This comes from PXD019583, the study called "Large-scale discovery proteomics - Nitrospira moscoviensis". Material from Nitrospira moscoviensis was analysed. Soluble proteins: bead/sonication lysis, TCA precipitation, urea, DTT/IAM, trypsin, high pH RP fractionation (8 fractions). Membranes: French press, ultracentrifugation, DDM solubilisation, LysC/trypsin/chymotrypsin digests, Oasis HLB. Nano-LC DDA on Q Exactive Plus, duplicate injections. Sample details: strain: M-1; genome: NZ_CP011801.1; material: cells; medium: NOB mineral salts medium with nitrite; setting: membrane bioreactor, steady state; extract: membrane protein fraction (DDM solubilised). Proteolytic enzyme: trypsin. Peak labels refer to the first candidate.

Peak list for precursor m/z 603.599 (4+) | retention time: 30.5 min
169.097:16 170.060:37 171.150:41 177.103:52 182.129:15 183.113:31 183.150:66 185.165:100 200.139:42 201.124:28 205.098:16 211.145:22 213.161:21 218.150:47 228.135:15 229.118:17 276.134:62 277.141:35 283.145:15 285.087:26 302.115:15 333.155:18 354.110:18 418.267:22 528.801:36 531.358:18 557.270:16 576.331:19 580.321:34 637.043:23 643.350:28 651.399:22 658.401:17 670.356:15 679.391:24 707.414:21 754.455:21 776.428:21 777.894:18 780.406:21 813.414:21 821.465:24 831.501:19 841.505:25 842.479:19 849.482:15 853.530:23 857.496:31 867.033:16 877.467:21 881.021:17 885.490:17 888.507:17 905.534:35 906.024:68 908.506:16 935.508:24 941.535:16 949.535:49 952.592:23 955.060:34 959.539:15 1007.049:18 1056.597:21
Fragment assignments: 200.139 (y2-H2O); 201.124 (y2-NH3); 218.150 (y2); 276.134 (b3); 333.155 (internal-GFQ); 418.267 (y4); 528.801 (y10++); 531.358 (y5); 637.043 (y18+++); 888.507 (y8); 905.534 (y17++); 941.535 (y9-H2O); 955.060 (y18++); 959.539 (y9); 1056.597 (y10)
Plausible peptides:
1. AGFQVVEAVRLGKPADEILTVAK: 0.90
Modifications: none
Calculated monoisotopic mass: 2410.3584 Da
Matched intensity: 25%
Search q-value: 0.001
Taxon: Nitrospira moscoviensis
Measured neutral mass: 2410.367 Da
Order not fixed by the main ion series: A1-F3, Q4-V5, E7-K13, D16-I18, T20-V21, A22-K23